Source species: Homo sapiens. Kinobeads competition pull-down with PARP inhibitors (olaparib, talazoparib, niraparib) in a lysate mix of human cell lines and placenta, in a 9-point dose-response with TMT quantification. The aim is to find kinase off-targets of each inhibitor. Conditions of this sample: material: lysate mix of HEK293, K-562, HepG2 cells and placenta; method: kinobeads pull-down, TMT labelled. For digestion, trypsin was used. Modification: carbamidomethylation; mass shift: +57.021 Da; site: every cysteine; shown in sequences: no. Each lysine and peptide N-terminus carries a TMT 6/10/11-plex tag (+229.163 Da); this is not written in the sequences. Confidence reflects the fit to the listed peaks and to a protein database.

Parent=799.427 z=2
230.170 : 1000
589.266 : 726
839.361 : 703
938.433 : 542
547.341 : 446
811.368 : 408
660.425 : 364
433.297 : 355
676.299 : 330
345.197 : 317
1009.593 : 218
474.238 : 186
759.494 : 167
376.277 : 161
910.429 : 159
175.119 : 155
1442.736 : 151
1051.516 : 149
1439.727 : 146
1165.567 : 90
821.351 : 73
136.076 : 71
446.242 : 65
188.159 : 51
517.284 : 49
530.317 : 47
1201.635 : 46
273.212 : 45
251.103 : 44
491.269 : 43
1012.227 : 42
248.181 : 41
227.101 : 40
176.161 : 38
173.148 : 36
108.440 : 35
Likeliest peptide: DEDSYVINGK
How sure: 99%
Formula: C64[13C]8H114N14[15N]2O24
Bonds covered: 9 of 9
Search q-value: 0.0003
Protein match: Acyl-CoA dehydrogenase family member 11 (ACAD11, Q709F0)
Protein positions: 526-535
Protein's organism: Homo sapiens
Neutral mass: 1596.839 Da
Residues the ladder does not order: none
What each peak is: y1 at 376.277, y2 at 433.297, y3 at 547.341, y4 at 660.425, y5 at 759.494, y7 at 1009.593, b1 at 345.197, b2 at 474.238, b3 at 589.266, b4 at 676.299, b5 at 839.361, b6 at 938.433, b7 at 1051.516, b8 at 1165.567, y3-NH3 at 530.317, b5-H2O at 821.351, a2 at 446.242, a5 at 811.368, internal SY at 251.103, imm(Y) at 136.076, tag ion at 230.170